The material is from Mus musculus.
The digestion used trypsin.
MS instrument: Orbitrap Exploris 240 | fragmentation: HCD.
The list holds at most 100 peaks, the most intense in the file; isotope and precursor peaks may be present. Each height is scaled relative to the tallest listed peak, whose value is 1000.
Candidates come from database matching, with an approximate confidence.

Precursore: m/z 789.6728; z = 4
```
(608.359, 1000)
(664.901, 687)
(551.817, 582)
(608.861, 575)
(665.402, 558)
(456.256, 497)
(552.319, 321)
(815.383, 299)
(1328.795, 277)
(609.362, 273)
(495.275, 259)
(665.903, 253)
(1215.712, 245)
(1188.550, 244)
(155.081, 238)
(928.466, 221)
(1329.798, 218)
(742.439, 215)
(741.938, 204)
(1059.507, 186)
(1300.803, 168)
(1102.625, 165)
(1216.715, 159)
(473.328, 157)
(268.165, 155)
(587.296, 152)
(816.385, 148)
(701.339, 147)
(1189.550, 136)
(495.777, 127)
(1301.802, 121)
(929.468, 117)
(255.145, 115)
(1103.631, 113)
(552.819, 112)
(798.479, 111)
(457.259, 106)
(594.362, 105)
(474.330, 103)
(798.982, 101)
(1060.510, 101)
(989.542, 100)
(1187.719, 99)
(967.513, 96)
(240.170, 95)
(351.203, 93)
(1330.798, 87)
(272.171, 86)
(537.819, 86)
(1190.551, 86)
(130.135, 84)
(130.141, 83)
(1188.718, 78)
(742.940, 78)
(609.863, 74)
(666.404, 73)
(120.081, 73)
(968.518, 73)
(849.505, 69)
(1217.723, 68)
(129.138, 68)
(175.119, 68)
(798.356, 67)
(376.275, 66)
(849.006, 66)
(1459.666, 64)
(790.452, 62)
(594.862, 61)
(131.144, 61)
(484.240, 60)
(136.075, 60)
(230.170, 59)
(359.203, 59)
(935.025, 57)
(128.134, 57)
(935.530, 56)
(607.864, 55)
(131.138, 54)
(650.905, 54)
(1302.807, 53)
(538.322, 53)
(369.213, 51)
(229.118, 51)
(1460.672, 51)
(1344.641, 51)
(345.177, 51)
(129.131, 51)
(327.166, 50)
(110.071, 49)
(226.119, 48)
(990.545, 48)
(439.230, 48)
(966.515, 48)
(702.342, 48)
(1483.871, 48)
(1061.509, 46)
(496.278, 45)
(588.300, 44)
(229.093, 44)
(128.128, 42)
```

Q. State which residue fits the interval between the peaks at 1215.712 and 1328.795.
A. They sit 113.083 apart, and that matches leucine or isoleucine (L/I) (residue mass 113.084).

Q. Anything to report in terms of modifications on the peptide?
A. Yes, as follows: a TMT 6/10/11-plex tag on the N-terminus and deamidation on N14.

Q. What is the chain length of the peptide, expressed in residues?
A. 26 amino acid residues.

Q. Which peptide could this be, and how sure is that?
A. [+229.1629]-RVPFMELIIPGITN[+0.9840]GVEMLNNMPSPR
Confidence: confident, 99%

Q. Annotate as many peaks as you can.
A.
| m/z | ion |
|---|---|
| 175.119 | y1 +R |
| 272.171 | y2 +P |
| 359.203 | y3 +S |
| 456.256 | y4 +P |
| 587.296 | y5 +M |
| 701.339 | y6 +N |
| 815.383 | y7 +N |
| 928.466 | y8 +L |
| 1059.507 | y9 +M |
| 1188.550 | y10 +E |
| 1344.641 | y12 +GV |
| 1459.666 | y13 +N[+0.9840] |
| 989.542 | b6 |
| 495.275 | b6^2 |
| 1102.625 | b7 +L |
| 551.817 | b7^2 |
| 1215.712 | b8 +I |
| 608.359 | b8^2 |
| 1328.795 | b9 +I |
| 664.901 | b9^2 |
| 741.938 | b11^2 +PG |
| 798.479 | b12^2 +I |
| 849.006 | b13^2 +T |
| 935.025 | b15^2 +N[+0.9840]G |
| 255.145 | y2-NH3 |
| 439.230 | y4-NH3 |
| 798.356 | y7-NH3 |
| 1187.719 | a8 |
| 1300.803 | a9 |
| 155.081 | int. PG |
| 229.093 | int. NN |
| 229.118 | int. VE |
| 268.165 | int. IPG |
| 369.213 | int. PGIT |
| 484.240 | int. PGITN[+0.9840] |
| 120.081 | F immonium |
| 230.170 | cleaved tag |
| 128.128 | reporter |
| 128.134 | reporter |
| 129.131 | reporter |
| 129.138 | reporter |
| 130.135 | reporter |
| 130.141 | reporter |
| 131.138 | reporter |
| 131.144 | reporter |
| 457.259 | y4 M+1 |
| 495.777 | b6^2 M+1 |
| 496.278 | b6^2 M+2 |
| 552.319 | b7^2 M+1 |
| 552.819 | b7^2 M+2 |
| 588.300 | y5 M+1 |
| 608.861 | b8^2 M+1 |
| 609.362 | b8^2 M+2 |
| 609.863 | b8^2 M+3 |
| 665.402 | b9^2 M+1 |
| 665.903 | b9^2 M+2 |
| 666.404 | b9^2 M+3 |
| 702.342 | y6 M+1 |
| 742.439 | b11^2 M+1 |
| 742.940 | b11^2 M+2 |
| 798.982 | b12^2 M+1 |
| 816.385 | y7 M+1 |
| 849.505 | b13^2 M+1 |
| 929.468 | y8 M+1 |
| 935.530 | b15^2 M+1 |
| 990.545 | b6 M+1 |
| 1060.510 | y9 M+1 |
| 1061.509 | y9 M+2 |
| 1103.631 | b7 M+1 |
| 1188.718 | a8 M+1 |
| 1189.550 | y10 M+1 |
| 1190.551 | y10 M+2 |
| 1216.715 | b8 M+1 |
| 1217.723 | b8 M+2 |
| 1301.802 | a9 M+1 |
| 1302.807 | a9 M+2 |
| 1329.798 | b9 M+1 |
| 1330.798 | b9 M+2 |
| 1460.672 | y13 M+1 |

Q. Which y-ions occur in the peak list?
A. y1, y2, y3, y4, y5, y6, y7, y8, y9, y10, y12 and y13.